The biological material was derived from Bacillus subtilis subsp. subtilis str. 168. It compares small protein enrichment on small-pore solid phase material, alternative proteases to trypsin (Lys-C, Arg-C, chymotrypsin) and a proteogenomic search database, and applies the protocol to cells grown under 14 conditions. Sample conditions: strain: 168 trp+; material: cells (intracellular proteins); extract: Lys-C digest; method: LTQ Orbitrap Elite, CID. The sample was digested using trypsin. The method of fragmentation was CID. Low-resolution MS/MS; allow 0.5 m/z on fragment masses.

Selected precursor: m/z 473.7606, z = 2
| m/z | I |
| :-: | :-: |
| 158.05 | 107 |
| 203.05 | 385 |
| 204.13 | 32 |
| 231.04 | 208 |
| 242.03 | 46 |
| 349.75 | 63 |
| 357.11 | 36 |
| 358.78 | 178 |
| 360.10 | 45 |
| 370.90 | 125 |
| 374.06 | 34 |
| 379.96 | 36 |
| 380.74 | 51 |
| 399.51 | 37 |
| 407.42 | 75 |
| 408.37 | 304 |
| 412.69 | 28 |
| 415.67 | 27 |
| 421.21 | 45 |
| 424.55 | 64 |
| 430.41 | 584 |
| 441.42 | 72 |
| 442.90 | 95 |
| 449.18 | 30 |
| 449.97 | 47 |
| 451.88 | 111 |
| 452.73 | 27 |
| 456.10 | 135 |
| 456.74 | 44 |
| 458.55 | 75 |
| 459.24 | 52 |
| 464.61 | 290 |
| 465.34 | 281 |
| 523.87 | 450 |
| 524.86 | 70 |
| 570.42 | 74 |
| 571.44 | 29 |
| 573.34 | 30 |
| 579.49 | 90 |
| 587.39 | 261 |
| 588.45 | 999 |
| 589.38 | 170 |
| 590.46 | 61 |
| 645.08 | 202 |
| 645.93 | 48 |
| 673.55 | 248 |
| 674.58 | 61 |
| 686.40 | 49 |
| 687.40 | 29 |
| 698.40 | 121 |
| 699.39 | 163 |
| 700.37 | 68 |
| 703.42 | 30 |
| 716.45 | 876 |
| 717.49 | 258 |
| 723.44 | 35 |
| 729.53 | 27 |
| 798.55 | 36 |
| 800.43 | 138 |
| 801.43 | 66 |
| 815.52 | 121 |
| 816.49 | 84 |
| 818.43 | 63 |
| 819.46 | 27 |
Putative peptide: MVEGRLNK
Est. probability: 0.99
Monoisotopic mass: 945.5066 Da
Mass error: +0.1 ppm
Intensity explained: 42%
Bonds covered: 6 of 7
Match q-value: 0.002
Protein's organism: Bacillus subtilis
Measured neutral mass: 945.507 Da
Residues whose order the peaks leave open: G4-R5
Ion assignments: 587.39 is y5, 716.45 is y6 +E, 358.78 is y6^2, 815.52 is y7 +V, 408.37 is y7^2, 231.04 is b2 +MV, 360.10 is b3 +E, 573.34 is b5 +GR, 686.40 is b6 +L, 800.43 is b7 +N, 570.42 is y5-17, 698.40 is y6-18, 699.39 is y6-17, 798.55 is y7-17, 203.05 is a2, 464.61 is parent-18^2, 571.44 is y5-17 iso1, 700.37 is y6-17 iso1, 717.49 is y6 iso1, 801.43 is b7 iso1